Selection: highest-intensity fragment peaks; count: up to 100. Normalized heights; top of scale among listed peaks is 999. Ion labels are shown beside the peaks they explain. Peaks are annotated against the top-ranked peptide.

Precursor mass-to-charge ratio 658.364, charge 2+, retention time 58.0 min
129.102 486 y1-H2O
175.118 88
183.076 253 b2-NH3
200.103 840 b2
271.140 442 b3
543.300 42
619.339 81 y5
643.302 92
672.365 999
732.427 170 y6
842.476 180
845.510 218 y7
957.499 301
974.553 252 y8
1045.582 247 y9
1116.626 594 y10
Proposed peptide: AQAAEIIEQSKK
Certainty: 0.99
Modifications: none
Monoisotopic mass: 1314.7143 Da
Bonds covered: 6 of 11
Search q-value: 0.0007
Protein: ATP synthase subunit b (atpF, Q88BX0)
Neutral mass: 1314.713 Da

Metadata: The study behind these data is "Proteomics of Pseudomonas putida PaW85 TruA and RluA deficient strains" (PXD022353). The specimen is from Pseudomonas putida KT2440. Proteolysis: trypsin. The peptides were measured on LTQ Orbitrap XL.